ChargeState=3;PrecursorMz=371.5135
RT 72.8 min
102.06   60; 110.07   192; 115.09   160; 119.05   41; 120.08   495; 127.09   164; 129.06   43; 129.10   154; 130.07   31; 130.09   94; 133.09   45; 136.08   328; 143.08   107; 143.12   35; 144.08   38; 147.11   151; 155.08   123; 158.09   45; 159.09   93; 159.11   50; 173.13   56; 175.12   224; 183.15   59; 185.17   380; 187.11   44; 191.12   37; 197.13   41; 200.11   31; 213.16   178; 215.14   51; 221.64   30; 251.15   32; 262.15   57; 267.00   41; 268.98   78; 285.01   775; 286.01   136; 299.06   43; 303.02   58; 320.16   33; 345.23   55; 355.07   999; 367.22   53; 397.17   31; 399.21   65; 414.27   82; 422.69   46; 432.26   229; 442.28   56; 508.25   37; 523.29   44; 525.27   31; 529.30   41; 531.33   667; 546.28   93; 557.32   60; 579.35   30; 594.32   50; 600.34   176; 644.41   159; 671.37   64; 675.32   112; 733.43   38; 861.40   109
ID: PGPWEFHSR 98%
PTMs: none
Chemical formula: C52H69N15O13
Calculated mass: 1111.5199 Da
Intensity explained: 24%
Bond coverage: 8 of 8
Source protein: GTPase Era, mitochondrial (ERAL1, Q8JIF5)
Position in protein: 353-361
Organism: Gallus gallus
Neutral mass: 1111.519 Da
Order not fixed by the main ion series: none
Identified fragments:
ion	m/z
imm E	102.06
imm H	110.07
imm F	120.08
a2	127.09
b2	155.08
y1-NH3	158.09
imm W	159.09
y1	175.12
y3 2+	200.11
y2	262.15
y3	399.21
y6-NH3 2+	422.69
y8 2+	508.25
y4	546.28
y5	675.32
y6	861.40

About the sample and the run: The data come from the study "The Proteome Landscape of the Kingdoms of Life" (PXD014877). The peptides come from proteins digested with trypsin. Acquisition details: instrument Q Exactive, fragmentation HCD.